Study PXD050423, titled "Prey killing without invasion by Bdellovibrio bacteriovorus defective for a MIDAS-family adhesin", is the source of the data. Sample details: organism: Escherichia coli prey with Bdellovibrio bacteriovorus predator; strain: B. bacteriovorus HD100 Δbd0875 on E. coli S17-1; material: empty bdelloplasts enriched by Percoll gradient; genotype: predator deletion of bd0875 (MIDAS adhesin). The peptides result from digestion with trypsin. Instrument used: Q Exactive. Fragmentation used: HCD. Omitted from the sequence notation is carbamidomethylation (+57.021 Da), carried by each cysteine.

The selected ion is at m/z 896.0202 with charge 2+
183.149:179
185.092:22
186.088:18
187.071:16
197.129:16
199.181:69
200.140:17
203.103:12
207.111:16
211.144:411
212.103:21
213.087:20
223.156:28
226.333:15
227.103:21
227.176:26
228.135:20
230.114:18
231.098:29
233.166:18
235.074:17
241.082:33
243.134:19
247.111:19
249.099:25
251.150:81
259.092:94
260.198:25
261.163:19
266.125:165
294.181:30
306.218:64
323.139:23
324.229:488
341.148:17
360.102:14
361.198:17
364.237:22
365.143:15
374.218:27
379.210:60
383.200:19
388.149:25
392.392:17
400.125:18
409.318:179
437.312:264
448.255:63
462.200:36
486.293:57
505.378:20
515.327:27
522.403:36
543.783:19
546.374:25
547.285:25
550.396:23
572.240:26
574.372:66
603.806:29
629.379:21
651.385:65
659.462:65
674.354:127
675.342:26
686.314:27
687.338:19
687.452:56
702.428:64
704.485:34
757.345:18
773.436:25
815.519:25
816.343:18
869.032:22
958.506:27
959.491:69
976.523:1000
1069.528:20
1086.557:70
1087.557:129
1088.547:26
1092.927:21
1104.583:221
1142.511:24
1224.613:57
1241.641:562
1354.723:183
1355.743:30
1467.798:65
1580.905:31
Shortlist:
* IPLLIHQPSYNLLNR	0.99
PTMs: none; Calculated mass: 1790.0203 Da; Precursor mass error: +3.1 ppm; Bonds covered: 8 of 14; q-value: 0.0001; Measured neutral mass: 1790.026 Da
Identified fragments:
183.149  a2
185.092  internal PS
199.181  internal LL-CO
200.140  internal NL-CO
211.144  b2
223.156  internal IH-CO
227.176  internal LL
228.135  internal NL
251.150  internal IH
266.125  internal HQ
306.218  b3-H2O
324.229  b3
364.237  internal LIH
365.143  internal SYN
379.210  internal IHQ
409.318  a4
437.312  b4
462.200  internal PSYN
515.327  y4
522.403  a5
543.783  y9-H2O 2+
550.396  b5
574.372  internal PLLIH
629.379  y5
659.462  a6
687.452  b6
702.428  internal PLLIHQ
815.519  b7
958.506  y8-H2O
959.491  y8-NH3
976.523  y8
1087.557  y9-NH3
1104.583  y9
1224.613  y10-NH3
1241.641  y10
1354.723  y11
1467.798  y12
1580.905  y13